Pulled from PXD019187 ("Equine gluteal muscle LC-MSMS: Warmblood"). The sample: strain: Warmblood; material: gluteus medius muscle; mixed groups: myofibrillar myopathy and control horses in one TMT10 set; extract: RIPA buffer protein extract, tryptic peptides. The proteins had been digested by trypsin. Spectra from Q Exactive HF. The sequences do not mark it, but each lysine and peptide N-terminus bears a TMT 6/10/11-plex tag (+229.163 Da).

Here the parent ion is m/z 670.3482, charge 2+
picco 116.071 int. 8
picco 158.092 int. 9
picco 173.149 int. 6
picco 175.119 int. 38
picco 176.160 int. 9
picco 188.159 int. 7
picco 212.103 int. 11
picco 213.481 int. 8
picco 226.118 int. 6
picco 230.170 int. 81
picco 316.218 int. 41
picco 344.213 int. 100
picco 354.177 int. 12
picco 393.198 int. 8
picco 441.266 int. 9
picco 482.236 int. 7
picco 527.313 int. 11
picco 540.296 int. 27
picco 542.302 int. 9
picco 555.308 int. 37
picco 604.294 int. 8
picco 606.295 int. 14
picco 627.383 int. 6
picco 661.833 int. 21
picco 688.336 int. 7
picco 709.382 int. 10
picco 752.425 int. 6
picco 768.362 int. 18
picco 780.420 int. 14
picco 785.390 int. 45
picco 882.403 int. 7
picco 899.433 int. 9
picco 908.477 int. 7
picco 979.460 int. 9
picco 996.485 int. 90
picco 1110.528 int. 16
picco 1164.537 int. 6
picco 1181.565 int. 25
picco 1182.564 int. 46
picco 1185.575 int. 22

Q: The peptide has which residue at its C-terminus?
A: Arginine (R).

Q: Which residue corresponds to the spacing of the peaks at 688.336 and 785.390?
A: The observed gap, 97.054, agrees with the residue mass of proline (P), 97.053.

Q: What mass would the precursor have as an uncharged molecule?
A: Applying (m/z − 1.00728) × 2 yields 1338.682 Da.

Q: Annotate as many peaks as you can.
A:
| m/z | ion |
|---|---|
| 175.119 | y1+ |
| 688.336 | y6+ |
| 785.390 | y7+ |
| 393.198 | y7++ |
| 899.433 | y8+ |
| 996.485 | y9+ |
| 344.213 | b1+ |
| 441.266 | b2+ |
| 555.308 | b3+ |
| 709.382 | b5+ |
| 780.420 | b6+ |
| 908.477 | b7+ |
| 158.092 | y1-NH3+ |
| 768.362 | y7-NH3+ |
| 882.403 | y8-NH3+ |
| 979.460 | y9-NH3+ |
| 316.218 | a1+ |
| 527.313 | a3+ |
| 752.425 | a6+ |
| 661.833 | p-NH3++ |
| 212.103 | internal PN |
| 226.118 | internal PGA |
| 354.177 | internal PGAQ |
| 482.236 | internal PGAQQ |
| 230.170 | cleaved tag |

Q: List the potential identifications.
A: NPNPGAQQER, 99%

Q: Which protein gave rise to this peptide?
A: Serpin family F member 2 (SERPINF2, A0A9L0TER8), residues 499 to 508.